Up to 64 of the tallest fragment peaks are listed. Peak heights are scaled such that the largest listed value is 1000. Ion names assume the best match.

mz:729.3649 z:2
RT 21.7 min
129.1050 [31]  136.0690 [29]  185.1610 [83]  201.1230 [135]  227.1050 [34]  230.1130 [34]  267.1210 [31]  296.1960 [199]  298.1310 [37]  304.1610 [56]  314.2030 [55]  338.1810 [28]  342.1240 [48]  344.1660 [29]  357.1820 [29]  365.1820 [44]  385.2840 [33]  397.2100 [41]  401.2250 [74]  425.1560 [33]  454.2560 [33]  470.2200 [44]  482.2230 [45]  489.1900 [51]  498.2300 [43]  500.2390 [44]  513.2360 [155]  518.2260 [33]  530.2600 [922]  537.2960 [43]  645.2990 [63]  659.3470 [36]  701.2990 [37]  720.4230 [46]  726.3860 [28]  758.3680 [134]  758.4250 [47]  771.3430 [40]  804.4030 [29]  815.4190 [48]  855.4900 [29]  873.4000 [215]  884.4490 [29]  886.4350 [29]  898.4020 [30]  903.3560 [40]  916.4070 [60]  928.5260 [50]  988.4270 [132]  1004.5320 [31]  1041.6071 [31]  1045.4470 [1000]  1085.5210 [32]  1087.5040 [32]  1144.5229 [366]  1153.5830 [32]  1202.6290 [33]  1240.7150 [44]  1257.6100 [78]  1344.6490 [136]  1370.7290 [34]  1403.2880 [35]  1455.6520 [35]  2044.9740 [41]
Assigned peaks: y2 +RE = 304.16, y4 +PE = 530.26, y5 +D = 645.30, y6 +L = 758.37, y7 +D = 873.40, y8 +D = 988.43, y9 +G = 1045.45, y10 +V = 1144.52, y11 +L = 1257.61, y12 +S = 1344.65, b2 +IS = 201.12, b3 +L = 314.20, y4-NH3 = 513.24, b3-H2O = 296.20, internal PE = 227.11, internal DPER = 498.23
Top hit: ISLVGDDLDPERE
Assignment confidence: very strong
Competing matches: n/a
Mods: none | Molecular formula: C61H100N16O25 | Calculated mass: 1456.7046 Da | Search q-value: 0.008 | From protein: Calsyntenin-3 (CLSTN3, Q9BQT9) | Position in protein: 710-722 | Protein's organism: Homo sapiens | Neutral mass: 1456.715 Da | Residues the ladder does not order: P10-E11, R12-E13

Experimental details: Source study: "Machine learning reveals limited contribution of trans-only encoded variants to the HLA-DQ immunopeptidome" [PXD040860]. The sample comes from Homo sapiens. Conditions of this sample: run type: fraction series; strain: IHW09023; material: HLA-homozygous B lymphoblastoid cells; medium: RPMI with 15% fetal bovine serum and sodium pyruvate; extract: HLA-DQ-bound peptides (SPVL3 antibody affinity eluate); fraction: RP-HPLC fraction 21. Undigested sample; no protease applied. These spectra were measured on TripleTOF 5600.